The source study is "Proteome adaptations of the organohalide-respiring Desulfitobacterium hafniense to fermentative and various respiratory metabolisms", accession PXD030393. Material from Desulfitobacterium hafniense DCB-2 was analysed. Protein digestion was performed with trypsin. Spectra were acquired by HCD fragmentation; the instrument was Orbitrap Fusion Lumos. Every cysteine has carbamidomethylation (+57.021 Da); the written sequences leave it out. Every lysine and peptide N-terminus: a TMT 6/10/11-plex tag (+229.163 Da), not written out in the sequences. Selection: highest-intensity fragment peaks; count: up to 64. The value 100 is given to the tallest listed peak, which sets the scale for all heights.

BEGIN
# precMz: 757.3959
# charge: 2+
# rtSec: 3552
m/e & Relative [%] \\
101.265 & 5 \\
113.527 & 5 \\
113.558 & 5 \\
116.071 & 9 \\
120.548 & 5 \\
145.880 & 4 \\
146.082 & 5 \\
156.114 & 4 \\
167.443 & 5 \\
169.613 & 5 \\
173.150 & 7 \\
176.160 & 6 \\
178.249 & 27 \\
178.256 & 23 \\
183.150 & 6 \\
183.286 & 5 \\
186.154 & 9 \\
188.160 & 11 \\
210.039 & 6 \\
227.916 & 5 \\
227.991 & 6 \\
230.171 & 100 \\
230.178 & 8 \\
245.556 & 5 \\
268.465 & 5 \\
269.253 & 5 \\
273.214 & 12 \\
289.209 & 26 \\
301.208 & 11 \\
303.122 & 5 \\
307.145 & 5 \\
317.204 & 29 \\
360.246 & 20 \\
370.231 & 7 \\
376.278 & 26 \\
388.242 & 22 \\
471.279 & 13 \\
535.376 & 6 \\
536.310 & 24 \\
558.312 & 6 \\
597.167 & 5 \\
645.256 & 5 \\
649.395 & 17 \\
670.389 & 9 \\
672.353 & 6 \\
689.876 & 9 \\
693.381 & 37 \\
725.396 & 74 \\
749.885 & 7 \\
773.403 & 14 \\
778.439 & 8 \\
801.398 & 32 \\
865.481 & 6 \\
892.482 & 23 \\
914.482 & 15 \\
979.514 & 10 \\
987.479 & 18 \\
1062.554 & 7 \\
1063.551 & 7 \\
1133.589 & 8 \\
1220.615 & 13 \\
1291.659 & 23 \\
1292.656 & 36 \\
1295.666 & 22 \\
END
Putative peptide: SAM(+15.99)SNELCK
Estimated probability: 99%
Other possibilities: nothing close
Modified residues: oxidation on M3
Elemental formula: C56[13C]8H110N14[15N]2O21S2
Monoisotopic mass: 1512.7682 Da
Intensity explained: 53%
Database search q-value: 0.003
Observed mass: 1512.777 Da
Residues the ladder does not order: none
Interpreted peaks: whole tag (230.171), a(1) (289.209), b(1) (317.204), a(2) (360.246), b(2)-H2O (370.231), y(1) (376.278), b(2) (388.242), b(3)-CH4SO (471.279), y(2) (536.310), b(4)-CH4SO (558.312), y(3) (649.395), b(5)-CH4SO (672.353), precursor-CH4SO 2+ (725.396), y(4) (778.439), b(6)-CH4SO (801.398), y(5) (892.482), b(7)-CH4SO (914.482), y(6) (979.514), y(7)-CH4SO (1062.554), y(7)-CH4SO isotope (1063.551), y(8)-CH4SO (1133.589)